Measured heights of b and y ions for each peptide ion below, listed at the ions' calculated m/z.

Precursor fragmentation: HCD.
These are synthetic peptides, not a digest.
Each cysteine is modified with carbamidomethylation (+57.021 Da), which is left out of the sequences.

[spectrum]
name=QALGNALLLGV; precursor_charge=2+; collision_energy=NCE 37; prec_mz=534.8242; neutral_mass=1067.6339
m/z	I	Ion
118.086	0.54	y1
175.108	1.00	y2
200.103	0.07	b2
288.192	0.33	y3
313.187	0.18	b3
370.208	0.05	b4
484.251	0.09	b5
555.289	0.78	b6
668.373	0.59	b7
781.457	0.22	b8

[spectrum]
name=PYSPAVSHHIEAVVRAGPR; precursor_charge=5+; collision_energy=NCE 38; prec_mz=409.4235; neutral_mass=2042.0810
m/z	I	Ion
175.119	0.29	y1
261.123	0.54	b2
272.172	0.04	y2
328.204	0.08	y6^2+
329.193	0.11	y3
348.155	1.00	b3
377.738	0.05	y7^2+
400.230	0.22	y4
402.235	0.16	y11^3+
413.256	0.41	y8^2+
445.208	0.06	b4
447.921	0.07	y12^3+
477.778	0.46	y9^2+
516.245	0.11	b5
534.320	0.70	y10^2+
602.849	0.70	y11^2+
655.400	0.02	y6
671.379	0.02	y12^2+
714.895	0.04	y13^2+
825.505	0.07	y8
954.548	0.09	y9
1067.632	0.05	y10

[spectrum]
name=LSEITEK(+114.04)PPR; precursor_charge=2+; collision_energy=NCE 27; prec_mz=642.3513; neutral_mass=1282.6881
m/z	I	Ion
175.119	0.06	y1
201.123	0.09	b2
272.172	0.04	y2
330.166	0.32	b3
369.224	0.52	y3
443.250	0.05	b4
477.772	0.09	y7^2+
542.293	0.06	y8^2+
611.362	0.18	y4
740.405	0.31	y5
841.453	1.00	y6
915.478	0.17	b7
954.537	0.26	y7
1083.579	0.10	y8
1170.611	0.16	y9

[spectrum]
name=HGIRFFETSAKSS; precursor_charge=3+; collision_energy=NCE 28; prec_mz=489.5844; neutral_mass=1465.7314
m/z	I	Ion
106.050	0.19	y1
193.082	1.00	y2
195.088	0.15	b2
232.640	0.06	b4^2+
306.174	0.02	b5^2+
308.172	0.04	b3
321.177	0.15	y3
379.708	0.07	b6^2+
392.214	0.04	y4
444.230	0.28	b7^2+
479.246	0.07	y5
494.754	0.35	b8^2+
538.270	0.78	b9^2+
573.788	0.76	b10^2+
580.294	0.11	y6
636.833	0.07	y11^2+
637.836	0.67	b11^2+
665.344	0.48	y12^2+
681.352	0.06	b12^2+
709.336	0.02	y7
758.410	0.04	b6
887.452	0.07	b7
988.500	0.04	b8
1075.532	0.06	b9
1146.569	0.24	b10

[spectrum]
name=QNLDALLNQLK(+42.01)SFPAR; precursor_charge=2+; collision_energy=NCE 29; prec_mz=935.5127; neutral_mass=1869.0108
m/z	I	Ion
175.119	0.09	y1
243.109	0.30	b2
246.156	0.02	y2
343.209	0.59	y3
356.193	0.15	b3
471.220	0.07	b4
490.277	0.24	y4
542.257	0.13	b5
577.309	0.47	y5
655.341	0.12	b6
747.415	0.38	y6
768.425	0.06	b7
860.499	0.33	y7
882.468	0.03	b8
988.557	0.29	y8
1010.527	0.03	b9
1102.600	1.00	y9
1123.611	0.04	b10
1215.684	0.90	y10
1328.769	0.41	y11
1399.806	0.26	y12
1514.833	0.31	y13
1627.917	0.12	y14

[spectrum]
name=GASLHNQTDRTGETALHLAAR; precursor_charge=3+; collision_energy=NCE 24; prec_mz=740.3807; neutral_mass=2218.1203
m/z	I	Ion
877.451	1.00	y16^2+
945.980	1.00	y17^2+